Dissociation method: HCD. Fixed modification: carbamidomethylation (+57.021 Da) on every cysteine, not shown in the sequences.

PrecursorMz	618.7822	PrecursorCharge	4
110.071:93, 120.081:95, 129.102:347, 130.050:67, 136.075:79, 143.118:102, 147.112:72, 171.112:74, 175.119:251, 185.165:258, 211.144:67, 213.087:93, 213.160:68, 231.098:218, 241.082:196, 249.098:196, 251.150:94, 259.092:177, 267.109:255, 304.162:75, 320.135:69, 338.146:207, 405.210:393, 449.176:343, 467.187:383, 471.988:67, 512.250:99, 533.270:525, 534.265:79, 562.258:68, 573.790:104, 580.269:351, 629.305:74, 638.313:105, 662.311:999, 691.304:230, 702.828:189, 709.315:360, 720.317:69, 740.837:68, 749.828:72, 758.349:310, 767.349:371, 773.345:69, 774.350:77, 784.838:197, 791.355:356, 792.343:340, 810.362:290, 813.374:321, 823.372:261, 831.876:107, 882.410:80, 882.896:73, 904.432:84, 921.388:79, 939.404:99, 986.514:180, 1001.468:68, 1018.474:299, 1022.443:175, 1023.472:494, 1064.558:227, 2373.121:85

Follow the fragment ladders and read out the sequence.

The precursor at m/z 618.7822, charge 4+, has a neutral mass of 2471.100 Da.

y ions, from the C-terminus, starting at water plus a proton (19.018):
y1 175.119: +156.101 = R
y2 304.162: +129.043 = E
y3 405.210: +101.048 = T
y4 533.270: +128.060 = Q
y5 662.311: +129.041 = E
y6 791.355: +129.044 = E
y7 904.432: +113.077 = L/I
y8 1018.474: +114.042 = N
Taking the last y ion from MH+ leaves 1453.63 = an unread stretch

Series: b; read from: N-terminus; start: a proton (1.007):
b2 267.109: +266.102 = a gap that could be E + H
b3 338.146: +71.037 = A
b4 467.187: +129.041 = E
b5 580.269: +113.082 = L/I
b6 709.315: +129.046 = E
b7 810.362: +101.047 = T
b8 939.404: +129.042 = E

Between the cleavages of b 939.404 and y 1018.474, by the precursor mass: 515.24 = an unread stretch

These singly charged ions give only part of the sequence: <gap 266.102>AELETE<gap 515.24>NLEEQTER. Leu and Ile weigh the same, so both are written L.

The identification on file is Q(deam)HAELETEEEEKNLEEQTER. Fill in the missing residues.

Q(deam)H weighs 266.102, for the gap of 266.102.
EEEK weighs 515.223, for the gap of 515.24.
Peptide mass: 2471.094 Da (calculated).

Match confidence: secure
Assignments: 110.071 (H immonium) | 175.119 (y1) | 213.087 (internal ET-18) | 231.098 (internal ET) | 241.082 (internal EE-18) | 249.098 (b2-18) | 259.092 (internal EE) | 267.109 (b2) | 304.162 (y2) | 320.135 (b3-18) | 338.146 (b3) | 405.210 (y3) | 449.176 (b4-18) | 467.187 (b4) | 533.270 (y4) | 562.258 (b5-18) | 573.790 (y9^2) | 580.269 (b5) | 629.305 (y10-18^2) | 638.313 (y10^2) | 662.311 (y5) | 691.304 (b6-18) | 702.828 (y11^2) | 709.315 (b6) | 758.349 (y12-18^2) | 767.349 (y12^2) | 773.345 (y6-18) | 784.838 (b13^2) | 791.355 (y6) | 792.343 (b7-18) | 810.362 (b7) | 823.372 (y13-17^2) | 831.876 (y13^2) | 882.410 (y14^2) | 904.432 (y7) | 921.388 (b8-18) | 939.404 (b8) | 1018.474 (y8)